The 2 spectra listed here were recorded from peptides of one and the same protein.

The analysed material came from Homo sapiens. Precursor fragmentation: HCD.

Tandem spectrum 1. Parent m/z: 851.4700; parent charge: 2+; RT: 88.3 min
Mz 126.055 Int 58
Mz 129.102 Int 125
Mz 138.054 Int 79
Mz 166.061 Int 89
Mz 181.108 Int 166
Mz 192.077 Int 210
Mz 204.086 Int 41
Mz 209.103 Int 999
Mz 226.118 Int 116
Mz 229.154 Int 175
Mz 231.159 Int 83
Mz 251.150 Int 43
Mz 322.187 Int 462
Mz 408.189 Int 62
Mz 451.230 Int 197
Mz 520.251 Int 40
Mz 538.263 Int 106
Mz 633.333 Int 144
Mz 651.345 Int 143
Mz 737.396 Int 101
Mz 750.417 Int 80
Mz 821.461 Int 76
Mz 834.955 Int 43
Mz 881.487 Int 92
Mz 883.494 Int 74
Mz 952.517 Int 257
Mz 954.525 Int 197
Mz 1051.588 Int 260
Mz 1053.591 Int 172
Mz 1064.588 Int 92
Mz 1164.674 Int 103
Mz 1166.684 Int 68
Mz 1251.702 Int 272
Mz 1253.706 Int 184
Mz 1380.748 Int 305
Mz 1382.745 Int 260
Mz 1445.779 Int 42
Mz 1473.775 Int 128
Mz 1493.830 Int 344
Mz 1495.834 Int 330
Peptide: AHLESLVASRPSPQPL
Confidence in the match: 99%
Next best: none in contention
Ions assigned: 181.108 = a2 | 209.103 = b2 | 226.118 = int. PQ | 229.154 = y2 | 251.150 = int. HL | 322.187 = b3 | 451.230 = b4 | 520.251 = b5-H2O | 538.263 = b5 | 633.333 = b6-H2O | 651.345 = b6 | 737.396 = b14 2+ | 750.417 = b7 | 821.461 = b8 | 881.487 = y8 | 952.517 = y9 | 1051.588 = y10 | 1064.588 = b10 | 1164.674 = y11 | 1251.702 = y12 | 1380.748 = y13 | 1445.779 = a14 | 1473.775 = b14 | 1493.830 = y14

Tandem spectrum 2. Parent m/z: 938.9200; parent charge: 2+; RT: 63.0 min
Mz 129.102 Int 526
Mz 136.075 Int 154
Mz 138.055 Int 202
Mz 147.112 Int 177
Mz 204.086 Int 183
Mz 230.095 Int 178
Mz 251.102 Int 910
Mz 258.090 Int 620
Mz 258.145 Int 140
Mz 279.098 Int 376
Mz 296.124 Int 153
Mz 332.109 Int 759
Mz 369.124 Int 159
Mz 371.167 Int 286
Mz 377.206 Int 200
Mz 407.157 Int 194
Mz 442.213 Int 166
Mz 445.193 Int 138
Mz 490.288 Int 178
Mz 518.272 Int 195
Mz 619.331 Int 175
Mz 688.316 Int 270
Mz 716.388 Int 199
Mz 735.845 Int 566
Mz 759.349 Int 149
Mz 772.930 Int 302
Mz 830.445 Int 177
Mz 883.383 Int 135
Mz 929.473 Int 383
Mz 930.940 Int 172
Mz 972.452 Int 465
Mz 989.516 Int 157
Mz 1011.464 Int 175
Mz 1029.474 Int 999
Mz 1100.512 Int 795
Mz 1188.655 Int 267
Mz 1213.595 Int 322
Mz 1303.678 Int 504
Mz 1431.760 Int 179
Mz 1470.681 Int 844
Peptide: DYQPC(cam)LAGPNQDFHSK
Confidence in the match: 99%
Next best: none in contention
Ions assigned: 129.102 = y1-H2O | 136.075 = imm Y | 147.112 = y1 | 230.095 = int. PC(cam)-CO | 251.102 = a2 | 258.090 = int. PC(cam) | 279.098 = b2 | 407.157 = b3 | 442.213 = int. PC(cam)LA | 518.272 = y4 | 735.845 = y13 2+ | 972.452 = y8 | 1011.464 = y9-H2O | 1029.474 = y9 | 1100.512 = y10 | 1213.595 = y11 | 1470.681 = y13

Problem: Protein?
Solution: Tensin-1 (TNS1, Q9HBL0).